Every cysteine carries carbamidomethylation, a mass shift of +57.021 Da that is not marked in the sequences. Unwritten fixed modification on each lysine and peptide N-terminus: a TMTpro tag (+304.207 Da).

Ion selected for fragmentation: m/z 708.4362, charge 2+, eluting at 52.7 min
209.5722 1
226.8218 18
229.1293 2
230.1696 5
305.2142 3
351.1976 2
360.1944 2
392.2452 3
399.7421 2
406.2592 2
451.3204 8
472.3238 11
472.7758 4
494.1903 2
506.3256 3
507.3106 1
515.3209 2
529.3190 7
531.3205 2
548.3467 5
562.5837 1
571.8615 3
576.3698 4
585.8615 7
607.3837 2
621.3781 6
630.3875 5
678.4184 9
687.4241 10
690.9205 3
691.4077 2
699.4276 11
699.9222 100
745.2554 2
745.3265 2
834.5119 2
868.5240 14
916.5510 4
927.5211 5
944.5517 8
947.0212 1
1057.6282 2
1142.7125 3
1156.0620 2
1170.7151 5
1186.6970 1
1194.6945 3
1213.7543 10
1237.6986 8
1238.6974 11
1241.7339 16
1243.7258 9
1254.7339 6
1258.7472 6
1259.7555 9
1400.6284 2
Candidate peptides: {"SRPAVELLAR": 0.99}
Elemental formula: C56[13C]7H111N17[15N]2O17
Theoretical neutral mass: 1414.8581 Da
Explained intensity: 54%
Bond coverage: 6 of 9
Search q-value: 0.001
Measured neutral mass: 1414.858 Da
Residues whose order the peaks leave open: P3-E6
Marked peaks: 229.13: y2-NH3, 305.21: tag ion, 392.25: b1, 399.74: b5-NH3++, 472.32: y4, 472.78: b6++, 529.32: b7++, 531.32: b2-NH3, 548.35: b2, 585.86: b8++, 621.38: b9++, 699.43: precursor-H2O++, 699.92: precursor-NH3++, 868.52: y8, 916.55: a6, 927.52: b6-NH3, 944.55: b6, 1057.63: b7, 1142.71: a8, 1170.72: b8

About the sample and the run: Proteins were subjected to digestion with trypsin. Data were collected on Orbitrap Fusion Lumos.